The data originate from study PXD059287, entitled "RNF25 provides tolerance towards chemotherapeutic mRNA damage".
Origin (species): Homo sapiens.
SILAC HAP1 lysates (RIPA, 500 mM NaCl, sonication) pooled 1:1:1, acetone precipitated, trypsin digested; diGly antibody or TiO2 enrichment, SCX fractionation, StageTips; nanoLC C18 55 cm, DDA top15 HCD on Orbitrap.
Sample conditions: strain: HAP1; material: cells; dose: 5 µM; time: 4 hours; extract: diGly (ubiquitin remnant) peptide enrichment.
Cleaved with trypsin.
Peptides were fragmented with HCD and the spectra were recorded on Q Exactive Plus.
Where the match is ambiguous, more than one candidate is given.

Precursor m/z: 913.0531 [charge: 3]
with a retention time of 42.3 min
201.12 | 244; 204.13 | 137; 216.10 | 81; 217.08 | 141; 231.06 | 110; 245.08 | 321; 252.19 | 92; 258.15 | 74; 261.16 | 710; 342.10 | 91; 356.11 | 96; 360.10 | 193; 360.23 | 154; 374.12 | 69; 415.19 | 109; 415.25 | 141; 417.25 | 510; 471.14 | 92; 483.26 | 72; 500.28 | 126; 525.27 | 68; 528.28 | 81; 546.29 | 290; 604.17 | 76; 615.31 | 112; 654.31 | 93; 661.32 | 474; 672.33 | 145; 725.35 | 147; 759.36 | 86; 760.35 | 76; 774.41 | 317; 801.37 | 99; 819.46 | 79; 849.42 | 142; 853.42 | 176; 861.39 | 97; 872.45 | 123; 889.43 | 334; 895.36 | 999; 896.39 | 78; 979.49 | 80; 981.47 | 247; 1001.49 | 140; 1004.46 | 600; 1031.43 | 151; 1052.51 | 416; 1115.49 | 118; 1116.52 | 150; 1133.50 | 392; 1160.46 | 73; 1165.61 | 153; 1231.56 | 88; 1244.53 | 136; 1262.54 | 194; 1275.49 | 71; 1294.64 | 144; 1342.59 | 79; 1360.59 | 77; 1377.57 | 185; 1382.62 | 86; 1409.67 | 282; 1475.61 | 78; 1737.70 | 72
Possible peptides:
- SLGK(gg)DGSLEDDEDEEDDLDEGVGGK (very strong, 99%)
PTMs: a diglycine remnant of ubiquitin on K4 | Molecular formula: C108H169N29O54 | Intensity explained: 64% | Bond coverage: 22 of 24 | Species: Homo sapiens | Precursor neutral mass: 2736.137 Da
Fragment assignments:
201.12 | 244 <b2>; 204.13 | 137 <y2>; 216.10 | 81 <n/a>; 217.08 | 141 <ED-CO internal>; 231.06 | 110 <DD internal>; 245.08 | 321 <ED internal>; 252.19 | 92 <n/a>; 258.15 | 74 <b3>; 261.16 | 710 <y3>; 342.10 | 91 <EDD-H2O internal>; 356.11 | 96 <EDE-H2O internal>; 360.10 | 193 <EDD internal>; 360.23 | 154 <y4>; 374.12 | 69 <EDE internal>; 415.19 | 109 <GK(gg)D internal>; 415.25 | 141 <n/a>; 417.25 | 510 <y5>; 471.14 | 92 <n/a>; 483.26 | 72 <b4-NH3>; 500.28 | 126 <b4>; 525.27 | 68 <n/a>; 528.28 | 81 <y6-H2O>; 546.29 | 290 <y6>; 604.17 | 76 <n/a>; 615.31 | 112 <b5>; 654.31 | 93 <b6-H2O>; 661.32 | 474 <y7>; 672.33 | 145 <b6>; 725.35 | 147 <n/a>; 759.36 | 86 <b7>; 760.35 | 76 <n/a>; 774.41 | 317 <y8>; 801.37 | 99 <n/a>; 819.46 | 79 <n/a>; 849.42 | 142 <n/a>; 853.42 | 176 <n/a>; 861.39 | 97 <n/a>; 872.45 | 123 <b8>; 889.43 | 334 <y9>; 895.36 | 999 <n/a>; 896.39 | 78 <n/a>; 979.49 | 80 <n/a>; 981.47 | 247 <n/a>; 1001.49 | 140 <b9>; 1004.46 | 600 <y10>; 1031.43 | 151 <n/a>; 1052.51 | 416 <n/a>; 1115.49 | 118 <y11-H2O>; 1116.52 | 150 <b10>; 1133.50 | 392 <y11>; 1160.46 | 73 <n/a>; 1165.61 | 153 <n/a>; 1231.56 | 88 <b11>; 1244.53 | 136 <y12-H2O>; 1262.54 | 194 <y12>; 1275.49 | 71 <n/a>; 1294.64 | 144 <n/a>; 1342.59 | 79 <b12-H2O>; 1360.59 | 77 <b12>; 1377.57 | 185 <y13>; 1382.62 | 86 <n/a>; 1409.67 | 282 <n/a>; 1475.61 | 78 <b13>; 1737.70 | 72 <n/a>